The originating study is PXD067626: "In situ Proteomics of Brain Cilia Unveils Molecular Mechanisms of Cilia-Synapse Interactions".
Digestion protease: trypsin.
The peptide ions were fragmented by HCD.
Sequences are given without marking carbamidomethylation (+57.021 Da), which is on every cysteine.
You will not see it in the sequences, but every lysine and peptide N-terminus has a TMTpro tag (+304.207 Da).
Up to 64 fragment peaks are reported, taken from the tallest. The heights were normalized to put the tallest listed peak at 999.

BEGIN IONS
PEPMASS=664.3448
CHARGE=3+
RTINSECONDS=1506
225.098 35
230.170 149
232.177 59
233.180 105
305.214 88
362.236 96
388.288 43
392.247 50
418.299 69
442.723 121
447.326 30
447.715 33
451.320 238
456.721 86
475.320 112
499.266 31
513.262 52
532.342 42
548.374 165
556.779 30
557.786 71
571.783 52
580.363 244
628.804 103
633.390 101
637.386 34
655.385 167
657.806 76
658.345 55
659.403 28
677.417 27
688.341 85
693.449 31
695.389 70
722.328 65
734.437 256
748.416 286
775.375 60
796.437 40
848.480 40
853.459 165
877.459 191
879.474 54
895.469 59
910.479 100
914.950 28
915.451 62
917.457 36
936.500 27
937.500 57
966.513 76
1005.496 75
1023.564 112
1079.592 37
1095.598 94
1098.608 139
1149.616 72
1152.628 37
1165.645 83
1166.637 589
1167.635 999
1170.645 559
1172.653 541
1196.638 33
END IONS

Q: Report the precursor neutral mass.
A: That works out to 1990.013 Da: (m/z − 1.00728) × 3.

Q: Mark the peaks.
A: y1 = 451.32 | y2 = 548.37 | cleaved tag = 305.21 | b5²⁺ = 456.72 | b3 = 688.34 | b9²⁺ = 657.81 | y6 = 966.51 | b10²⁺ = 722.33 | b4 = 775.38 | prec-H2O³⁺ = 658.35 | y5 = 879.47 | b6²⁺ = 513.26 | y7 = 1079.59 | b5-H2O²⁺ = 447.72 | b7²⁺ = 556.78 | y3-H2O = 659.40 | y3 = 677.42

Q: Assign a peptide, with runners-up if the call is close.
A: MHDSHLSSDEPK
Probability: 99%

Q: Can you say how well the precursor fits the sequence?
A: That is an error of +2.5 ppm, since the calculated m/z is 664.3431.

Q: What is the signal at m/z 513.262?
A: At m/z 513.262: b6²⁺, corresponding to the first 6 residues (MHDSHL), charge 2+.

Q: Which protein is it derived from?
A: Excitatory amino acid transporter 2 (Slc1a2, P43006), residues 18 to 29.

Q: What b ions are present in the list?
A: b3, b4, b5, b6, b7, b9 and b10.